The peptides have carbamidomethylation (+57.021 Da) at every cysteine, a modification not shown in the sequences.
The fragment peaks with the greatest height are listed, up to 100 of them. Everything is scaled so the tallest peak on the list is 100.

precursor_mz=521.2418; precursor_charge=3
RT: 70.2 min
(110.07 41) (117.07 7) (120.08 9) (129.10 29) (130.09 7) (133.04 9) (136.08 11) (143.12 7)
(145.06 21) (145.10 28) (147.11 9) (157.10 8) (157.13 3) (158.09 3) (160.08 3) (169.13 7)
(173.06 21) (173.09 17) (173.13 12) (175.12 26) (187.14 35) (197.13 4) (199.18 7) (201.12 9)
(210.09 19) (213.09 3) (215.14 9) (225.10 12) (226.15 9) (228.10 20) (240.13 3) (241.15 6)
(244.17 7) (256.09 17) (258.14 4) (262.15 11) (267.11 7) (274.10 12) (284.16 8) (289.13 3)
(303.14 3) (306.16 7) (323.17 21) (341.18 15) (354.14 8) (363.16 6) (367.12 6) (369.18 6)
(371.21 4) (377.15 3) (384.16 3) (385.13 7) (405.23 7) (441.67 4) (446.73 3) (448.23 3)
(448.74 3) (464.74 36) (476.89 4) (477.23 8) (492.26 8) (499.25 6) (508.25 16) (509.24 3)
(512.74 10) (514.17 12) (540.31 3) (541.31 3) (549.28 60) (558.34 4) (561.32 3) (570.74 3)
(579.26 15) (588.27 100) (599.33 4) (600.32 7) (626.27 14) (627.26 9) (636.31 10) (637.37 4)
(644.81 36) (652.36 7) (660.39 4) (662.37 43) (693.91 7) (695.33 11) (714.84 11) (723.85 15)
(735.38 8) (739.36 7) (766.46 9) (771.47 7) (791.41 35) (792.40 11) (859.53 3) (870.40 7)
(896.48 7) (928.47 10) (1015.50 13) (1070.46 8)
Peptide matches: {"N(deam)GTICSHELGSVMR": "99%"}
Chemical formula: C62H104N20O23S2 | Share of listed intensity explained: 60% | Bonds covered: 13 of 13 | Source protein: EF-hand domain-containing protein (NEMVEDRAFT_v1g236522, A7RPP0) | Protein positions: 25-38 | Protein's organism: Nematostella vectensis | Precursor neutral mass: 1560.704 Da | Order taken from the database: none
Marked peaks:
110.07 → imm(H)
133.04 → imm(C(cam))
145.06 → a2+
158.09 → y1-NH3+
173.06 → b2+
175.12 → y1+
187.14 → int(TI-CO)
197.13 → int(TI-H2O)
215.14 → int(TI)
225.10 → int(SH)
240.13 → int(LGS-H2O)
256.09 → b3-H2O+
258.14 → int(LGS)
267.11 → int(HE)
274.10 → b3+
289.13 → y2-NH3+
306.16 → y2+
323.17 → y6-NH3++
367.12 → int(CSH-H2O)
369.18 → b4-H2O+
377.15 → b7-H2O++
385.13 → int(CSH)
405.23 → y3+
441.67 → b8-H2O++
464.74 → y8++
492.26 → y4+
499.25 → y9-H2O++
508.25 → y9++
514.17 → int(CSHE)
549.28 → y5+
579.26 → y10-H2O++
588.27 → y10++
644.81 → y11++
662.37 → y6+
695.33 → y12++
714.84 → y13-H2O++
723.85 → y13++
791.41 → y7+
928.47 → y8+
1015.50 → y9+
1070.46 → b10+

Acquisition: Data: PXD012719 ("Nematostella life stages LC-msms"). Species: Nematostella vectensis. Proteolytic enzyme: trypsin. Fragment spectra were generated by HCD and measured on Q Exactive.